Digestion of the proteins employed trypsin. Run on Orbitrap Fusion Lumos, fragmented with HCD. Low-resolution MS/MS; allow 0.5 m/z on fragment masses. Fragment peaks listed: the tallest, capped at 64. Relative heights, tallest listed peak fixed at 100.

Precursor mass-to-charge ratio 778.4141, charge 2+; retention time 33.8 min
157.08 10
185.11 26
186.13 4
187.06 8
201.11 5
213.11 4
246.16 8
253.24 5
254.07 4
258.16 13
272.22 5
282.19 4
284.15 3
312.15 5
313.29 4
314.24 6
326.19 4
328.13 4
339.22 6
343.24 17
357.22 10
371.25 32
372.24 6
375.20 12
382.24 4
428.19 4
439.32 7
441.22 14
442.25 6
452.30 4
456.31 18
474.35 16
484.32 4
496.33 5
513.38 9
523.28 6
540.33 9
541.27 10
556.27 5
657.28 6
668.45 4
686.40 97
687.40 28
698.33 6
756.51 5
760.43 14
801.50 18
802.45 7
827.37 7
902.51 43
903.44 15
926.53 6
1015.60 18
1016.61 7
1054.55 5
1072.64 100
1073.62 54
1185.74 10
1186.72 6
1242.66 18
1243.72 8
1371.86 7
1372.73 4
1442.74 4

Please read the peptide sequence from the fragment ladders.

The precursor's neutral mass is 1554.814 Da, given m/z 778.4141 and charge 2+.

The y ions, taken from the C-terminus, build up from water plus a proton (19.018):
y2 246.16: +227.14 = a gap that could be A + R, or K/Q + V, or L/I + N
y3 375.20: +129.04 = E
y4 474.35: +99.15 = V
y6 686.40: +212.05 = a gap that could be D + P, or L/I + V
y7 801.50: +115.10 = D
y8 902.51: +101.01 = T
y9 1015.60: +113.09 = L/I
y10 1072.64: +57.04 = G
y11 1185.74: +113.10 = L/I
y12 1242.66: +56.92 = G
y13 1371.86: +129.20 = E
y14 1442.74: +70.88 = A
Step from the last y ion to MH+: 113.08 = L/I

The b-ion series, read from the N-terminus, with a start of 1.007 (one proton):
b2 185.11: +184.10 = a gap that could be A + L/I, or P + S
b3 314.24: +129.13 = E
b4 371.25: +57.01 = G
b5 484.32: +113.07 = L/I
b6 541.27: +56.95 = G

So far the sequence reads LAEGLGLTD{212.05}VE{227.14}, with masses in place of the unread parts. L is written for L/I.

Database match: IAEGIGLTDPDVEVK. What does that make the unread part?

The gap of 212.05 is PD, calculated 212.080.
The gap of 227.14 is VK, calculated 227.163.
Peptide mass: 1554.814 Da (calculated).

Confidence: near certain
Peaks accounted for: {"a2": 157.08, "b2": 185.11, "y2": 246.16, "b3": 314.24, "a4": 343.24, "y3-H2O": 357.22, "b4": 371.25, "b4 M+1": 372.24, "y3": 375.20, "a5 or y4-H2O": 456.31, "y4": 474.35, "b5": 484.32, "a6": 513.38, "b6-H2O": 523.28, "b6": 541.27, "y6-H2O": 668.45, "y6": 686.40, "y6 M+1": 687.40, "y7": 801.50, "y7 M+1": 802.45, "y8": 902.51, "y8 M+1": 903.44, "y9": 1015.60, "y9 M+1": 1016.61, "y10": 1072.64, "y10 M+1": 1073.62, "y11": 1185.74, "y11 M+1": 1186.72, "y12": 1242.66, "y12 M+1": 1243.72, "y13": 1371.86, "y13 M+1": 1372.73, "y14": 1442.74}